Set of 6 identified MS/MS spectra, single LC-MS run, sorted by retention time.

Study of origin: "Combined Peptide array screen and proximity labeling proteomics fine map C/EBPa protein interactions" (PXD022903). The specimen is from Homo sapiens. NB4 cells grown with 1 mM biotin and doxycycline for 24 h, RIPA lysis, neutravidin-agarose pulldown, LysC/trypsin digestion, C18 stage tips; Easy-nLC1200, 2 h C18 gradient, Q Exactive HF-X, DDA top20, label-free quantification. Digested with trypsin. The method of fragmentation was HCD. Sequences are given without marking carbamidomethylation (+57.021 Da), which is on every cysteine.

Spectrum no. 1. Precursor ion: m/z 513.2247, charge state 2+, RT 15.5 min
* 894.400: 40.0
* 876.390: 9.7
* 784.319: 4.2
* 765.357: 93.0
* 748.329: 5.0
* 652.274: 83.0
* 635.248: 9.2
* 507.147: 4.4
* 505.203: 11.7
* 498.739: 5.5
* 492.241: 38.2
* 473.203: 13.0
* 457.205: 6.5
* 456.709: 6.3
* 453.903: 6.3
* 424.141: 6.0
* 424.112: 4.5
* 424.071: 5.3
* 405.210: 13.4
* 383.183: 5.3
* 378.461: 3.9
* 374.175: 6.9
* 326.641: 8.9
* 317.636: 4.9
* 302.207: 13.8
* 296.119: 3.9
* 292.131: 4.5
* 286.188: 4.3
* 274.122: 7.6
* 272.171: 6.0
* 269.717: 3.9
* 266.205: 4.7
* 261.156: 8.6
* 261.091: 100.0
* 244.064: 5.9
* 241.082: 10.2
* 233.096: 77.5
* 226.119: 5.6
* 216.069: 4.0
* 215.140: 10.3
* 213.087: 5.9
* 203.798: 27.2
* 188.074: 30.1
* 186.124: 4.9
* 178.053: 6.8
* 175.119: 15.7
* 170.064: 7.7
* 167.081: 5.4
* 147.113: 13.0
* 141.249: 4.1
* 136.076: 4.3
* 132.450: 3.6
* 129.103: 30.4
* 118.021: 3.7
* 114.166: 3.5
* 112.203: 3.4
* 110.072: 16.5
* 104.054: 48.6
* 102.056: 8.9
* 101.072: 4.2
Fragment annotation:
y1+ +K	147.113
y2+ +N	261.156
y4+ +GS	405.210
y5+ +S	492.241
y6+ +C	652.274
y6++	326.641
y7+ +I	765.357
y7++	383.183
y8+ +E	894.400
b2+ +ME	261.091
b3+ +I	374.175
y1-H2O+	129.103
y6-NH3+	635.248
y6-H2O++	317.636
y7-NH3+	748.329
y8-H2O+	876.390
a2+	233.096
IC internal	274.122
Imm-E	102.056
Imm-M	104.054
Rank 1: MEICSGSNK [99%]

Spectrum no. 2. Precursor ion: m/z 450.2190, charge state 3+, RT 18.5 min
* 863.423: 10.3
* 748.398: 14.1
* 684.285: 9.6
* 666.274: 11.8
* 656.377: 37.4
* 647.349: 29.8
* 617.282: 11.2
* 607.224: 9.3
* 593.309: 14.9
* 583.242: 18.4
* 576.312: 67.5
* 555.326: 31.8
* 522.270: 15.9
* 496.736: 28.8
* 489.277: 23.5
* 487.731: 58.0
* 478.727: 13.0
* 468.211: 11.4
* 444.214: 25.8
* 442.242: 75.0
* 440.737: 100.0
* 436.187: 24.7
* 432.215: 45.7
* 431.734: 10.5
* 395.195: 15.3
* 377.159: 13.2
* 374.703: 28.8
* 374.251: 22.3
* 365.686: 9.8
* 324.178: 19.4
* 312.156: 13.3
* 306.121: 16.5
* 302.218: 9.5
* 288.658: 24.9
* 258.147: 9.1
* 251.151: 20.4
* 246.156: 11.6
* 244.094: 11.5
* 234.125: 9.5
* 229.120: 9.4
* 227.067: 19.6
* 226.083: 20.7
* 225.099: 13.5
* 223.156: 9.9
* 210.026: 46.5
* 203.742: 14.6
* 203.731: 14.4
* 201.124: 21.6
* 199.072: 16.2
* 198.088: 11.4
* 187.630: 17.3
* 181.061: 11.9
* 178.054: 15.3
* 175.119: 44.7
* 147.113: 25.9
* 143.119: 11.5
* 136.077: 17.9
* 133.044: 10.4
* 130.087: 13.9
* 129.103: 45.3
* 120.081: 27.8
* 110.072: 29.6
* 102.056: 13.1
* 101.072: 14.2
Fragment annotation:
y1+ +R	175.119
y3+ +AK	374.251
y3++	187.630
y4+ +D	489.277
y5+ +S	576.312
y5++	288.658
y6+ +A	647.349
y6++	324.178
y7+ +T	748.398
y7++	374.703
y8+ +D	863.423
y8++	432.215
y9++ +E	496.736
b2+ +QD	244.094
y9-H2O++	487.731
b2-H2O+	226.083
b2-NH3+	227.067
b4-H2O+	468.211
b5-H2O+	583.242
b6-H2O+	684.285
a1+	101.072
parent-H2O+++	444.214
Imm-E	102.056
Rank 1: QDIEDTASDAKR [99%]

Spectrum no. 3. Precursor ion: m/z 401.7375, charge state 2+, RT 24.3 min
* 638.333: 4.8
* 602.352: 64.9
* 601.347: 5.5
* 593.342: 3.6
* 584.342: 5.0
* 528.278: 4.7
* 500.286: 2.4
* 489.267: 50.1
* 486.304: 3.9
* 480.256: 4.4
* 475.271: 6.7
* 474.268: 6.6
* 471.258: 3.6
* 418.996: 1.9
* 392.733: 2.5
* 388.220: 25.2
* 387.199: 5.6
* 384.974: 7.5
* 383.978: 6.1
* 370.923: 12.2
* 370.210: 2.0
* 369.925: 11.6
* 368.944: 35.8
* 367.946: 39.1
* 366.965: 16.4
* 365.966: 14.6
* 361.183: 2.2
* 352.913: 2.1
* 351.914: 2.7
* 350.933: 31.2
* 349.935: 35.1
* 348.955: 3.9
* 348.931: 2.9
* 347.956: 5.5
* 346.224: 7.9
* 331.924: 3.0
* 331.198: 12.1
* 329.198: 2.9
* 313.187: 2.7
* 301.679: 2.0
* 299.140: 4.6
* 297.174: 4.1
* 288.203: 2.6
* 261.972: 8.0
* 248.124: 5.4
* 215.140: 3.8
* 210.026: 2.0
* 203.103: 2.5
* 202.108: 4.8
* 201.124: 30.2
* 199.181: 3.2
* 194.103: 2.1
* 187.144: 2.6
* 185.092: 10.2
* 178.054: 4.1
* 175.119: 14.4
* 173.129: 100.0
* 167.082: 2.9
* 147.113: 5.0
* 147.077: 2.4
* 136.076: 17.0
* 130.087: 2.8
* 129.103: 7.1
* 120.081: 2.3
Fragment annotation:
y1+ +K	147.113
y3+ +PS	331.198
y4+ +G	388.220
y5+ +T	489.267
y6+ +I	602.352
y6++	301.679
b2+ +SL	201.124
y1-H2O+	129.103
y1-NH3+	130.087
y3-H2O+	313.187
y4-H2O+	370.210
y5-H2O+	471.258
y6-H2O+	584.342
a2+	173.129
parent-H2O++	392.733
PS-H2O internal	167.082
PS internal	185.092
IT-CO internal	187.144
IT internal	215.140
Rank 1: SLITGPSK [99%]

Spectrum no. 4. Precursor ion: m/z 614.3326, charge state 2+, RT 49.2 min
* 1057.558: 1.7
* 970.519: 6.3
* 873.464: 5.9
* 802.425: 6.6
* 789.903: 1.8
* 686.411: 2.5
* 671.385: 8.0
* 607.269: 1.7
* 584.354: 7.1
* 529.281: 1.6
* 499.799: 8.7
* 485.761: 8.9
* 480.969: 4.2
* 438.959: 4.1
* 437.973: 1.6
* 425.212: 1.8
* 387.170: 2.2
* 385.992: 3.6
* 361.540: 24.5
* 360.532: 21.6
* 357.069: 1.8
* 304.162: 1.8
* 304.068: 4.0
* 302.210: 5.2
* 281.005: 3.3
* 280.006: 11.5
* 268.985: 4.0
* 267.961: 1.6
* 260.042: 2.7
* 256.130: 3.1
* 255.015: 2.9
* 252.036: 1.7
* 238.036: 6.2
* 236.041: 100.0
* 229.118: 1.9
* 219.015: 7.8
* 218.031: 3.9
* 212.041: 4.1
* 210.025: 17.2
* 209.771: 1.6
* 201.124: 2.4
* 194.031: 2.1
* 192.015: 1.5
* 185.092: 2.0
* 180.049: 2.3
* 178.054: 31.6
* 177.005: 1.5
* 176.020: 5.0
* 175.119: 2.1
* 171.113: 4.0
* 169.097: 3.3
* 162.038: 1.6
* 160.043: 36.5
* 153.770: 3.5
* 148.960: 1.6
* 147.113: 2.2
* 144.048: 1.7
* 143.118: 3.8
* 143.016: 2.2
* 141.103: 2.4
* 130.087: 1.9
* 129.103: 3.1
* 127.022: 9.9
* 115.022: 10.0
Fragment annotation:
y1+ +R	175.119
y5+	584.354
y6+ +S	671.385
y7+ +M	802.425
y8+ +A	873.464
y9+ +P	970.519
y9++	485.761
y10+ +S	1057.558
y10++	529.281
b2+ +GL	171.113
a2+	143.118
Rank 1: GLSPAMSPALQR [90%]

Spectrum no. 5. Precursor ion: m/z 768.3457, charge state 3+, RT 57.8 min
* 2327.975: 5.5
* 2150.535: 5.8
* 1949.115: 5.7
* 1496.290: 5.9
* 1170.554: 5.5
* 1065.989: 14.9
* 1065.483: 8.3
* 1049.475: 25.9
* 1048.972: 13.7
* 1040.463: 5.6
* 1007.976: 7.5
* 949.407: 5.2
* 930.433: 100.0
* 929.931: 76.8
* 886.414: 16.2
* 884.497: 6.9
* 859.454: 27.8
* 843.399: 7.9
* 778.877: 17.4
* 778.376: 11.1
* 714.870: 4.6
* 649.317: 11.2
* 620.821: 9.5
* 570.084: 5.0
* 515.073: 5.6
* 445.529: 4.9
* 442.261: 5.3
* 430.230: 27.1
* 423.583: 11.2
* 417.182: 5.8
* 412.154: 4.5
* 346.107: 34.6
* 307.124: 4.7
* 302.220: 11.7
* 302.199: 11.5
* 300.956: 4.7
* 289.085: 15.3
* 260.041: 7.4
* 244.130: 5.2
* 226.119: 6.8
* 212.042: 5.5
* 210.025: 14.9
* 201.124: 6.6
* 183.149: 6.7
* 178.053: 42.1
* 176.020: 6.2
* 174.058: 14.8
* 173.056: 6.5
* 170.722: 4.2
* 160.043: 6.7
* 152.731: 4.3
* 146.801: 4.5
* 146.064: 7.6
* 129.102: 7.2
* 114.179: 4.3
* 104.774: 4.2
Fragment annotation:
y7++	442.261
y13++	778.376
y15++ +SE	886.414
y16++ +S	929.931
y18++ +GV	1007.976
y19++ +D	1065.483
b1+ +[Acetyl]-M	174.058
b2+ +D	289.085
b3+ +G	346.107
a1+	146.064
GVS-H2O internal	226.119
GVS internal	244.130
y13++ iso1	778.877
y16++ iso1	930.433
y19++ iso1	1065.989
Rank 1: [Acetyl]-MDGVSSEANEENDNIERPVR [90%]

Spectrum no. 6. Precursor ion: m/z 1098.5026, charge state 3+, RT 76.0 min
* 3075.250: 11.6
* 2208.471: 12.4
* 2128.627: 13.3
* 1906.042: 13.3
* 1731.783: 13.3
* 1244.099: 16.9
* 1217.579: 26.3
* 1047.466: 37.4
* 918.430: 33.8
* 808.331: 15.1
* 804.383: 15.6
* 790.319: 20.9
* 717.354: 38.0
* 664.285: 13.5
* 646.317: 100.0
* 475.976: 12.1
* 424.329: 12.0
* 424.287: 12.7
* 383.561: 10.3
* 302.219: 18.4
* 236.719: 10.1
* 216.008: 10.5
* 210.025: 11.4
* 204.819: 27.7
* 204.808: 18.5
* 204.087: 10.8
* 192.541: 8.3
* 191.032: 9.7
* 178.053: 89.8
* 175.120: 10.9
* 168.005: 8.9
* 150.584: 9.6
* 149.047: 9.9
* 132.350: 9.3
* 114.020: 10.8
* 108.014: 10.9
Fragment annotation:
y1+ +R	175.120
y6+	646.317
y7+ +A	717.354
y8+ +S	804.383
y9+ +N	918.430
y10+ +E	1047.466
y12+ +GL	1217.579
b6+	664.285
b8+ +GS	808.331
b17+	1731.783
b8-H2O+	790.319
Rank 1: SAMCLTGSPQEQGVSVVSEEGLENSAPESASR [90%]